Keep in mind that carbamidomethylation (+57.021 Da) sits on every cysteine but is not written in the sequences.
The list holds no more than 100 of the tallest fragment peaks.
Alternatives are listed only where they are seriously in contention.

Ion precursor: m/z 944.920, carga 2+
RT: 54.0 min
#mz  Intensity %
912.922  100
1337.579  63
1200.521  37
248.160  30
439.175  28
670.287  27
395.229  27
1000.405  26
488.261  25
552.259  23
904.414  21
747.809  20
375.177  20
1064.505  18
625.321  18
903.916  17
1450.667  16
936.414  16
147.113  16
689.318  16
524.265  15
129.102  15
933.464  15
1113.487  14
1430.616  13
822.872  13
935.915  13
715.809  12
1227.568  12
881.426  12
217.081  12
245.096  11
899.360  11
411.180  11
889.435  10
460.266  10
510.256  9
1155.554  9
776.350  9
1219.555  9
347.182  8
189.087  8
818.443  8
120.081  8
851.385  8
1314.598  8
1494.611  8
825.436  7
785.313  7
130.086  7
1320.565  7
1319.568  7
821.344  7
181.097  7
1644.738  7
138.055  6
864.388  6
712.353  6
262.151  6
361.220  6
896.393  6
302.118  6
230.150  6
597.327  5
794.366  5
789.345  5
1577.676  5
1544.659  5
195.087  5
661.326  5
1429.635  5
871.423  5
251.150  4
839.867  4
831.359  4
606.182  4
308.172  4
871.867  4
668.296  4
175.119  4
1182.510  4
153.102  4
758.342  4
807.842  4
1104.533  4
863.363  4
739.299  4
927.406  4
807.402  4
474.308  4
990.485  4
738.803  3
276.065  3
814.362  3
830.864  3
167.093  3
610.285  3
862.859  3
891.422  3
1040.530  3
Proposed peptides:
- PM[Oxidation]GHIHSITNDCDFTK	0.98
Calculated monoisotopic mass: 1887.8244 Da | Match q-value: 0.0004 | Observed mass: 1887.825 Da
Ion assignments: 120.081 imm. F | 129.102 y1-H2O | 130.086 y1-NH3 | 147.113 y1 | 167.093 int. GH-CO | 181.097 b2-CH4SO | 195.087 int. GH | 230.150 y2-H2O | 245.096 b2 | 248.160 y2 | 251.150 int. HI | 276.065 int. DC | 302.118 b3 | 308.172 int. GHI | 375.177 b4-CH4SO | 395.229 y3 | 411.180 a4 | 439.175 b4 | 488.261 b5-CH4SO | 510.256 y4 | 524.265 a5 | 552.259 b5 | 610.285 b11++ | 625.321 b6-CH4SO | 661.326 a6 | 670.287 y5 | 689.318 b6 | 712.353 b7-CH4SO | 738.803 b13-H2O++ | 739.299 b13-NH3++ | 747.809 b13++ | 758.342 b7-H2O | 776.350 b7 | 785.313 y6 | 794.366 y13++ | 814.362 y14-NH3++ | 821.344 b14++ | 822.872 y14++ | 825.436 b8-CH4SO | 862.859 b15-H2O++ | 863.363 b15-H2O++ 13C | 864.388 y15-CH4SO++ | 871.423 b8-H2O | 871.867 b15++ | 889.435 b8 | 896.393 y15++ | 899.360 y7 | 912.922 prec-CH4SO++ | 935.915 prec-H2O++ | 936.414 prec-NH3++ | 990.485 b9 | 1000.405 y8 | 1040.530 b10-CH4SO | 1104.533 b10 | 1113.487 y9 | 1155.554 b11-CH4SO | 1182.510 y10-H2O | 1200.521 y10 | 1219.555 b11 | 1319.568 y11-H2O | 1320.565 y11-H2O 13C | 1337.579 y11 | 1430.616 b13-CH4SO | 1450.667 y12 | 1494.611 b13 | 1577.676 b14-CH4SO | 1644.738 y14

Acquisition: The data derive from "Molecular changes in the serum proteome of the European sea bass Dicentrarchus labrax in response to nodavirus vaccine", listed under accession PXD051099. The sample is from Dicentrarchus labrax. The proteins had been digested by trypsin. The instrument used was Orbitrap Exploris 480.